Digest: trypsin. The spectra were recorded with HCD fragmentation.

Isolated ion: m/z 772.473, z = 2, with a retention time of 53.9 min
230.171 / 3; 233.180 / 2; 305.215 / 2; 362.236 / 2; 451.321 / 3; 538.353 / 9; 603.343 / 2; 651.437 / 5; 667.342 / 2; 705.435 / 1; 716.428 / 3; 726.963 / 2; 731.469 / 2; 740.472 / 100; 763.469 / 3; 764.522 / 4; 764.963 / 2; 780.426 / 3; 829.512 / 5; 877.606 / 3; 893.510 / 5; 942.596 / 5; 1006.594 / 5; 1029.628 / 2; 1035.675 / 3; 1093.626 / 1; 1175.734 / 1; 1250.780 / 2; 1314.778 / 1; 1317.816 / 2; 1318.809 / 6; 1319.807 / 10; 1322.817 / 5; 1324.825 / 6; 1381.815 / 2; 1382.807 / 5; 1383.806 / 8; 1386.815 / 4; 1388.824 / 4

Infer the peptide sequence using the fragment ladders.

The neutral mass is 1542.931 Da for the 2+ precursor at m/z 772.473.

y ions in order from the C-terminus, measured from water plus a proton (19.018):
y1 451.321: +432.303 = K(+304.21)
y2 538.353: +87.032 = S
y3 651.437: +113.084 = L/I
y4 764.522: +113.085 = L/I
y5 877.606: +113.084 = L/I
y7 1035.675: +158.069 = tentatively A + S, or G + T, order unknown
Mass difference, last y ion to MH+: 508.26 = tentatively G + M(+15.99), after taking off the terminal +304.21, order unknown

b ions in order from the N-terminus, measured from a proton (1.007):
b1 362.236: +361.229 = G with the terminal +304.21
b? 667.342: +305.106 = residues not identified by this step
b? 780.426: +113.084 = L/I
b? 893.510: +113.084 = L/I
b? 1006.594: +113.084 = L/I
b? 1093.626: +87.032 = S
Remaining mass between the last b ion and MH+ - H2O: 432.30 = K(+304.21)

The complement of y 1035.675 lies 147.04 from b 362.236: M(+15.99)

The steps fix [TMTpro]-GM[Oxidation]<158.069>LLLSK[TMTpro], where a mass stands for residues that they leave open. L stands for leucine or isoleucine, which have the same mass.

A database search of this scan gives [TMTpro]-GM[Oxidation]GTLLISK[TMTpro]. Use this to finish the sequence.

- GT: calculated 158.069, observed 158.069
Total: 1542.930 Da calculated, 1542.931 Da from the precursor.

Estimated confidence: confident
Marked peaks: whole tag 305.22, b1 362.24, y1 451.32, y2 538.35, b4-CH4SO 603.34, y3 651.44, b4 667.34, b5-CH4SO 716.43, parent-CH4SO 2+ 740.47, parent-H2O 2+ 763.47, y4 764.52, b5 780.43, b6-CH4SO 829.51, y5 877.61, b6 893.51, b7-CH4SO 942.60, b7 1006.59, b8-CH4SO 1029.63, y7 1035.68, b8 1093.63